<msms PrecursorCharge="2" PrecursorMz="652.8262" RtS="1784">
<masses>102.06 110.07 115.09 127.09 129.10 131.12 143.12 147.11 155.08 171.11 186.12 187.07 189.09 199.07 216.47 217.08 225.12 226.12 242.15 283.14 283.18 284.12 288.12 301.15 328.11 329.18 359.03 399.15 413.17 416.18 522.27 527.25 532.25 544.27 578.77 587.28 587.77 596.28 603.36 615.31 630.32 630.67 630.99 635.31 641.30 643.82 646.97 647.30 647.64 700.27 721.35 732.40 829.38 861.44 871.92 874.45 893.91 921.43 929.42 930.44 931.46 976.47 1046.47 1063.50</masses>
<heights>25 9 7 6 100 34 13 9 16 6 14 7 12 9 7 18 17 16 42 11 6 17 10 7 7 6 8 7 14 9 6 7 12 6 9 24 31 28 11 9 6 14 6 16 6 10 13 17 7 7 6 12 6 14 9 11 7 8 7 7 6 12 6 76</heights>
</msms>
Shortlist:
1. IQSDEETQRAK 99%
Mods: none
Theoretical neutral mass: 1303.6368 Da
Mass error: +0.8 ppm
Explained intensity: 48%
Bonds covered: 7 of 10
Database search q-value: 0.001
Protein's organism: Mus musculus
Cleavage: one end was not made by the enzyme
Order not shown by the fragments: T7-A10
Fragment ions:
129.10,y1-H2O
1063.50,y9
242.15,b2
587.77,y10-NH3²⁺
596.28,y10²⁺
102.06,immonium E
587.28,y10-H2O²⁺
225.12,b2-NH3
861.44,y7
732.40,y6
532.25,y9²⁺
976.47,y8
603.36,y5
643.82,precursor-H2O²⁺
147.11,y1
329.18,b3
1046.47,y9-NH3

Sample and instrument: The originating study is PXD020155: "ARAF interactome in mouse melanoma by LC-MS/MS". organism=Mus musculus. Sample conditions: strain: NRAS-mutated mouse melanoma cells; material: cultured melanoma cells; medium: HAM F-12 with 10% fetal bovine serum; extract: anti-ARAF immunoprecipitation, on-bead tryptic digest. Digested with trypsin. Instrument: Q Exactive HF-X, HCD.